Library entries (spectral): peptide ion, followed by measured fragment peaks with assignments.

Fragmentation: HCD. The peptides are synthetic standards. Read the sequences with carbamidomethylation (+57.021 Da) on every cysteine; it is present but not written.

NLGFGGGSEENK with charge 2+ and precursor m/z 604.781
120.081 / 34 imm F
129.102 / 26 y1-H2O
147.113 / 19 y1
155.118 / 26
177.102 / 21 int GF-CO
183.113 / 59
185.165 / 16
200.139 / 999 a2
205.097 / 20 int GF
211.108 / 19 b2-NH3
213.160 / 10
226.119 / 12
228.134 / 794 b2
261.156 / 53 y2
268.129 / 26 b3-NH3
274.122 / 10
285.156 / 366 b3
294.075 / 51
325.151 / 12
341.218 / 14
387.203 / 23
390.198 / 25 y3
404.229 / 86 a4
407.160 / 50
432.224 / 92 b4
461.251 / 12 a5
462.707 / 41 y9(2+)
472.219 / 21 b5-NH3
472.259 / 11
482.212 / 13 y10-H2O(2+)
489.247 / 22 b5
491.218 / 42 y10(2+)
498.268 / 12
519.241 / 15 y4
529.241 / 12 b6-NH3
547.760 / 106 y11(2+)
552.752 / 80
578.750 / 17
587.263 / 29
587.758 / 36
595.776 / 125 precursor-H2O(2+)
663.295 / 41 y6
720.316 / 110 y7
753.381 / 11
754.385 / 12
759.326 / 11 y8-H2O
777.338 / 494 y8
867.470 / 13
924.407 / 191 y9
963.416 / 12 y10-H2O
981.427 / 788 y10
995.525 / 12
1104.497 / 67
Confidence: confident